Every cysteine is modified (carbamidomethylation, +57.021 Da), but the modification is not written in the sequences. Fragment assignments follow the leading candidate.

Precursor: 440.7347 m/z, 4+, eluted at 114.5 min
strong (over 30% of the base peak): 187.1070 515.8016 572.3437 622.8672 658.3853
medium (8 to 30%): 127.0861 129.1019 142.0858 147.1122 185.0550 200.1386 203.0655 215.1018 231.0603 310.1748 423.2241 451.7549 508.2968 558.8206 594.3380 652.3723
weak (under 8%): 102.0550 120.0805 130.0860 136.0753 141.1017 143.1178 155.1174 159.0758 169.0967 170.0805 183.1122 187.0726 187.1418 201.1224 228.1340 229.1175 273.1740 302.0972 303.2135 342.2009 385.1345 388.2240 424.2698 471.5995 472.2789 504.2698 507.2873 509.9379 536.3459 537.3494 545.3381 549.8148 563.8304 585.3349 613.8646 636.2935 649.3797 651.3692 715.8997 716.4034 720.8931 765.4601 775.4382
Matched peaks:
147.11  y1 +K
303.21  y2 +R
545.34  y4 +LE
273.17  y4++
515.80  y8++
572.34  y9++ +L
622.87  y10++ +T
658.39  y11++ +A
715.90  y12++ +D
215.10  b2 +DV
129.10  y1-H2O
130.09  y1-NH3
507.29  y8-NH3++
563.83  y9-NH3++
613.86  y10-H2O++
649.38  y11-H2O++
187.11  a2
159.08  int. DA-CO
183.11  int. LS-H2O
187.07  int. DA
201.12  int. LS
203.07  int. DD-CO
231.06  int. DD
302.10  int. DDA
102.06  E immonium
716.40  y12++ iso1
Possible sequences:
- DVDDATLSRLELERK (confidence 99%)
PTMs: none; Molecular formula: C73H126N22O28; Monoisotopic mass: 1758.9112 Da; Precursor mass error: -0.8 ppm; Explained intensity: 59%; Bond coverage: 9 of 14; Order taken from the database: D1-V2, S8-E11, L12-E13

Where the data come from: Species sampled: Homo sapiens. Experimental condition: material: colorectal tissue, microdissected cells (FFPE); clinical group: normal mucosa. Digest: trypsin. The experiment used HCD for fragmentation.